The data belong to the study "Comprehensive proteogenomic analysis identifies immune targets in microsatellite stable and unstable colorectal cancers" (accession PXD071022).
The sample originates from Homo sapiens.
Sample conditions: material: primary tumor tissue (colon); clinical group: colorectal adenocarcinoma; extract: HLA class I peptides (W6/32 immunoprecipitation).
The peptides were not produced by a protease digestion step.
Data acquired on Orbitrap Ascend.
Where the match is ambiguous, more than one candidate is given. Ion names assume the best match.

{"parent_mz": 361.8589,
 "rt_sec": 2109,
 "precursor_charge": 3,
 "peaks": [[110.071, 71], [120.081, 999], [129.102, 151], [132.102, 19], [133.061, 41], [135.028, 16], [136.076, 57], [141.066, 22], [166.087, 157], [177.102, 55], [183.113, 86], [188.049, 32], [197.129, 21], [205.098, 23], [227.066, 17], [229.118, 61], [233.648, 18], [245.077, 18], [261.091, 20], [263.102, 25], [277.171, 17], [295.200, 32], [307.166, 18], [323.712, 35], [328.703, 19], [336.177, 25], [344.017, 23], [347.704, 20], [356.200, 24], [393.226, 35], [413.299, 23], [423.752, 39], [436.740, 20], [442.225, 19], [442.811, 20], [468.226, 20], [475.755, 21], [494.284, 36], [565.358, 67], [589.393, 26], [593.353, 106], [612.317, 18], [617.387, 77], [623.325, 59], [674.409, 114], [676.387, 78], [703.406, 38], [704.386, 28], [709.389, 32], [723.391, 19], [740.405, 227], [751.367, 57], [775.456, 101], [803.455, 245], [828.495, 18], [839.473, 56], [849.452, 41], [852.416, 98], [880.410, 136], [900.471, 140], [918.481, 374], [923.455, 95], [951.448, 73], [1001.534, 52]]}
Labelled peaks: 166.087: y1 +F, 413.299: b3 +RKK, 617.387: b5 +GF, 674.409: b6 +G, 803.455: b7 +E, 918.481: b8 +D, 263.102: y2-H2O, 328.703: b6-H2O++, 393.226: b7-H2O++, 900.471: b8-H2O, 589.393: a5, 775.456: a7, 177.102: internal GF-CO, 205.098: internal GF, 227.066: internal ED-H2O, 245.077: internal ED, 120.081: imm. F
Peptide: RKKGFGEDF (99%)
PTMs: none
Error: +3.7 ppm
Explained intensity: 52%
Bond coverage: 5 of 8
Source protein: Beta-hexosaminidase subunit alpha (HEXA, P06865)
Order taken from the database: R1-K3, G4-F5